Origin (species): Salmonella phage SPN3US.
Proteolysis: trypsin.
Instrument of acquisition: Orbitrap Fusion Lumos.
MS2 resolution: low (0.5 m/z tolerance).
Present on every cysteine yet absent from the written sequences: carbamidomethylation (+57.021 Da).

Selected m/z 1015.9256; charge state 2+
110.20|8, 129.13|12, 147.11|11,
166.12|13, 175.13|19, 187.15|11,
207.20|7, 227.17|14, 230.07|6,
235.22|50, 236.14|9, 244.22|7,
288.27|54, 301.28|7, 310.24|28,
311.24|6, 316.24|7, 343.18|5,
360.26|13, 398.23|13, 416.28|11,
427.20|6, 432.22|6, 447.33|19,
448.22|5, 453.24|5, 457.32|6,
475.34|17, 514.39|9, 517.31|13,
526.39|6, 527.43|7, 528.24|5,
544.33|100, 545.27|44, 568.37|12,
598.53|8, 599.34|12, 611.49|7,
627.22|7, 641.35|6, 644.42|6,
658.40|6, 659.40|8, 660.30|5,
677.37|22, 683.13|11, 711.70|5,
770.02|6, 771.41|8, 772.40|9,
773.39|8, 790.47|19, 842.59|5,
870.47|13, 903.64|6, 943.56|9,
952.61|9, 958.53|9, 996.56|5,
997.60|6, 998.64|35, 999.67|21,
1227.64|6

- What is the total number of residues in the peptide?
  It has 17 residues.

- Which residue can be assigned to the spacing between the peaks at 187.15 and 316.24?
  A residue mass of 129.04, that of glutamate (E), matches the observed gap of 129.09.

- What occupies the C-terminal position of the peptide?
  K, that is, lysine.

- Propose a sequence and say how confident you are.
  GEENDM(+15.99)LDDSHIDPHYK [99%]

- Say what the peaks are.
  544.33 is y4, 288.27 is a3, 310.24 is y2, 447.33 is y3, 517.31 is a5, 129.13 is y1-H2O, 147.11 is y1, 187.15 is b2, 772.40 is y6, 110.20 is H immonium, 659.40 is y5, 316.24 is b3, 641.35 is y5-H2O, 526.39 is y4-H2O, 448.22 is y3 isotope, 996.56 is y8

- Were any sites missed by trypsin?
  No missed sites.